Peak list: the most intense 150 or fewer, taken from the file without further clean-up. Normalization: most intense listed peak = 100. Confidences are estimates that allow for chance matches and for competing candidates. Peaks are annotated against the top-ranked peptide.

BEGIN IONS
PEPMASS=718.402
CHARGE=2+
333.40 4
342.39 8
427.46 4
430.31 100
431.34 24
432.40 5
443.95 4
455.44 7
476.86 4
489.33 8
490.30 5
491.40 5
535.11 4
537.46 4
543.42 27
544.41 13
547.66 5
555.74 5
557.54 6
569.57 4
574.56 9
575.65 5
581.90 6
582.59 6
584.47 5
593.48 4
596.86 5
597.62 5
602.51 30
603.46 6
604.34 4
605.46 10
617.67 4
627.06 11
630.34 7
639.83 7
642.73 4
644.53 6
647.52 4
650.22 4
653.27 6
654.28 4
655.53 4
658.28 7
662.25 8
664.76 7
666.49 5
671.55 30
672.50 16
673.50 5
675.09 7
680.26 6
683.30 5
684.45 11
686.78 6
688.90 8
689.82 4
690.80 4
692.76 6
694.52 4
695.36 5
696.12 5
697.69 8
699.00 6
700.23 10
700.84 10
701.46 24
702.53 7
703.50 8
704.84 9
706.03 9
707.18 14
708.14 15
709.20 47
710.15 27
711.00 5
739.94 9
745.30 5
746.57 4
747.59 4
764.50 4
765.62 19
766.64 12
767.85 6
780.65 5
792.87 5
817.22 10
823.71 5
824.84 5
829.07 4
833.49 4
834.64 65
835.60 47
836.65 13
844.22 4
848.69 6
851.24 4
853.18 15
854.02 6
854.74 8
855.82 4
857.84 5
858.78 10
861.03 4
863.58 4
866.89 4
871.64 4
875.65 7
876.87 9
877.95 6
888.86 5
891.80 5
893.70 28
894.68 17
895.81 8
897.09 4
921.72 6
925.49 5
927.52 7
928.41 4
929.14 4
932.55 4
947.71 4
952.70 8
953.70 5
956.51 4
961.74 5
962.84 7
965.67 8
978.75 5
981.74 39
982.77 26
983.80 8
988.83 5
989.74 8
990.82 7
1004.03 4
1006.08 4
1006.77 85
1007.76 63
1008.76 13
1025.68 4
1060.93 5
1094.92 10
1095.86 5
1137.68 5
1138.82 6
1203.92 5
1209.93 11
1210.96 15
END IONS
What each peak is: y3 +ASR at 333.40 | y4 +P at 430.31 | y5 +I at 543.42 | y6 +Q at 671.55 | y7 +Y at 834.64 | y8 +F at 981.74 | y10 +DL at 1209.93 | y10²⁺ at 605.46 | b3 +LLD at 342.39 | b4 +L at 455.44 | b5 +F at 602.51 | b6 +Y at 765.62 | b7 +Q at 893.70 | b8 +I at 1006.77 | b6-H2O at 747.59 | b7-H2O at 875.65 | b8-NH3 at 989.74 | a4 at 427.46 | a5 at 574.56 | precursor-H2O²⁺ at 709.20 | y4+i at 431.34 | y5+i at 544.41 | b5+i at 603.46 | y6+i at 672.50 | b6+i at 766.64 | b7+i at 894.68 | y8+i at 982.77 | b8+i at 1007.76
Putative IDs:
* LLDLFYQIPASR: 99%
Modified residues: none; Elemental formula: C68H106N16O18; Backbone bonds with an ion: 8 of 11; Neutral mass: 1434.789 Da; Residues whose order the peaks leave open: A10-R12

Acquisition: The sample comes from Selaginella moellendorffii. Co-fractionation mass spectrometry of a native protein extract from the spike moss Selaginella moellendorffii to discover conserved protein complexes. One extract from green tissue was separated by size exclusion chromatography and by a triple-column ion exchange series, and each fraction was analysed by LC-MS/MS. Sample conditions: run type: fraction series; material: green tissue; extract: native protein extract, size exclusion chromatography; fraction: SEC fraction 05. The sample was digested using trypsin. Which instrument? Orbitrap Fusion Lumos. Fragment masses are of low resolution, good to about 0.5 m/z.